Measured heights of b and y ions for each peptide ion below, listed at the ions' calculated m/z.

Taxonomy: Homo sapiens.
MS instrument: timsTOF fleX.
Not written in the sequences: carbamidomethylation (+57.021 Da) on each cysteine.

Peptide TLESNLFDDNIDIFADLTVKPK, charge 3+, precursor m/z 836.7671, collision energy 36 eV
(344.182, 48) = b3+
(372.261, 28) = y3+
(431.214, 48) = b4+
(471.329, 59) = y4+
(572.377, 67) = y5+
(623.856, 55) = y11++
(658.341, 41) = b6+
(737.419, 65) = y13++
(794.933, 22) = y14++
(800.488, 50) = y7+
(805.409, 43) = b7+
(852.446, 51) = y15++
(871.525, 22) = y8+
(925.980, 100) = y16++
(982.522, 32) = y17++
(1018.593, 32) = y9+
(1035.463, 40) = b9+
(1039.544, 41) = y18++
(1083.060, 43) = y19++
(1131.677, 47) = y10+
(1147.581, 31) = y20++
(1149.506, 31) = b10+
(1246.704, 9) = y11+
(1359.788, 18) = y12+
(1490.701, 10) = b13+

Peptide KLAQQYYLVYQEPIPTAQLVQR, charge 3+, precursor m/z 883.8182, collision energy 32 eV
(456.767, 45) = y8++
(515.330, 27) = y4+
(554.313, 38) = b9++
(561.835, 44) = y10++
(569.341, 18) = b5+
(626.356, 30) = y11++
(635.845, 28) = b10++
(643.389, 44) = y5+
(690.386, 34) = y12++
(699.874, 44) = b11++
(714.426, 19) = y6+
(732.404, 21) = b6+
(764.396, 100) = b12++
(771.917, 51) = y13++
(812.922, 35) = b13++
(815.473, 31) = y7+
(869.464, 49) = b14++
(895.467, 16) = b7+
(912.526, 62) = y8+
(917.991, 25) = b15++
(1004.033, 32) = b17++
(1008.551, 31) = b8+
(1025.610, 12) = y9+
(1107.620, 35) = b9+
(1122.663, 59) = y10+
(1124.604, 22) = b19++
(1238.168, 16) = b21++
(1251.706, 5) = y11+
(1270.683, 24) = b10+
(1398.742, 6) = b11+
(1527.784, 6) = b12+

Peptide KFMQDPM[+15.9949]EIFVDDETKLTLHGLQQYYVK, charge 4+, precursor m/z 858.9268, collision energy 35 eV
(512.217, 13) = b8++
(568.759, 13) = b9++
(691.828, 24) = b11++
(731.906, 71) = y12++
(941.509, 84) = y7+
(968.512, 77) = y16++
(1023.427, 81) = b8+
(1026.026, 97) = y17++
(1075.560, 67) = y18++
(1136.511, 56) = b9+
(1149.094, 100) = y19++
(1149.555, 56) = b19++
(1497.675, 26) = b12+

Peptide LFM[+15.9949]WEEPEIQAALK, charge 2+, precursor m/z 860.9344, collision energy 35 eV
(331.234, 54) = y3+
(408.195, 37) = b3+
(594.274, 25) = b4+
(723.317, 61) = b5+
(852.360, 64) = b6+
(869.509, 100) = y8+
(998.552, 31) = y9+
(1127.594, 11) = y10+
(1313.674, 10) = y11+
(1460.709, 36) = y12+
(1461.672, 13) = b12+

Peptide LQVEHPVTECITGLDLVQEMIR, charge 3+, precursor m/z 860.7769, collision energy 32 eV
(288.203, 58) = y2+
(388.210, 100) = y6++
(419.243, 57) = y3+
(548.286, 52) = y4+
(558.808, 24) = y9++
(587.318, 75) = y10++
(597.285, 66) = b10++
(607.320, 70) = b5+
(637.842, 82) = y11++
(653.827, 53) = b11++
(676.345, 94) = y5+
(694.384, 57) = y12++
(704.350, 65) = b12++
(704.373, 72) = b6+
(732.861, 67) = b13++
(774.400, 46) = y13++
(775.413, 55) = y6+
(789.403, 82) = b14++
(803.441, 30) = b7+
(838.921, 49) = y14++
(846.917, 42) = b15++
(888.497, 42) = y7+
(889.445, 52) = y15++
(903.459, 31) = b16++
(904.489, 35) = b8+
(952.993, 60) = b17++
(1003.524, 44) = y8+
(1017.022, 86) = b18++
(1033.531, 9) = b9+
(1056.035, 70) = y18++
(1116.608, 19) = y9+
(1147.064, 60) = b20++
(1173.630, 10) = y10+
(1203.606, 47) = b21++
(1274.677, 82) = y11+
(1306.646, 53) = b11+

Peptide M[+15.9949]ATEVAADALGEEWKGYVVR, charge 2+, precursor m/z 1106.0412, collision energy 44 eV
(175.119, 26) = y1+
(593.341, 100) = y5+
(619.276, 26) = b6+
(721.436, 32) = y6+
(989.461, 97) = b10+
(1222.621, 26) = y10+

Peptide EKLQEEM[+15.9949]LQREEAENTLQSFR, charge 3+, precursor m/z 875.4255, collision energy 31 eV
(258.145, 44) = b2+
(371.229, 64) = b3+
(409.219, 55) = y3+
(499.287, 24) = b4+
(537.278, 66) = y4+
(628.330, 14) = b5+
(650.362, 33) = y5+
(651.330, 52) = b10++
(715.851, 24) = b11++
(740.363, 28) = y12++
(751.410, 33) = y6+
(757.373, 14) = b6+
(780.372, 35) = b12++
(804.392, 43) = y13++
(860.934, 35) = y14++
(865.453, 20) = y7+
(880.412, 55) = b14++
(934.452, 52) = y15++
(937.433, 38) = b15++
(987.957, 14) = b16++
(994.495, 10) = y8+
(998.973, 45) = y16++
(1017.492, 6) = b8+
(1044.499, 32) = b17++
(1063.495, 71) = y17++
(1065.532, 15) = y9+
(1108.529, 17) = b18++
(1127.524, 39) = y18++
(1152.045, 36) = b19++
(1184.066, 100) = y19++